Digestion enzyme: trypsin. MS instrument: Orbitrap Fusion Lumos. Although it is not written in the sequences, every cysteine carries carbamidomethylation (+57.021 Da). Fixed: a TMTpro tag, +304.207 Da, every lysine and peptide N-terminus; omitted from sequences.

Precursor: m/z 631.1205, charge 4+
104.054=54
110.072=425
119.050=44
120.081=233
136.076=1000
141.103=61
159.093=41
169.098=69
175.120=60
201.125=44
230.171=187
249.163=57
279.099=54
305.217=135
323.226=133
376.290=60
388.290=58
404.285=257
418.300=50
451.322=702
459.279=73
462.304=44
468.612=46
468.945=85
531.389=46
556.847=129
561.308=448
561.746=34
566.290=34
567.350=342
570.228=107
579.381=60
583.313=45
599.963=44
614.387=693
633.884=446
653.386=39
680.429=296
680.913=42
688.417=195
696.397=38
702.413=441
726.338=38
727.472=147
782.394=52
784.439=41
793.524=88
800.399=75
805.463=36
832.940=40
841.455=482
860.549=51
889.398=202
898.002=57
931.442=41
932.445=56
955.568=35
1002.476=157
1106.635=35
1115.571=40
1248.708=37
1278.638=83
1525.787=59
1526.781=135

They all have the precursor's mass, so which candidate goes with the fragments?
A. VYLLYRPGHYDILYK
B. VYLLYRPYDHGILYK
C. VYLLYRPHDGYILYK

Best fit: A

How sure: near certain
Assigned peaks: 110.072 H immonium, 136.076 Y immonium, 279.099 internal YD, 305.217 whole tag, 376.290 a1, 404.285 b1, 451.322 y1, 468.612 b9+++, 556.847 b6++, 561.308 b11+++, 567.350 b2, 614.387 y2, 633.884 b8++, 680.429 b3, 702.413 b9++, 727.472 y3, 793.524 b4, 832.940 b11-NH3++, 841.455 b11++, 898.002 b12++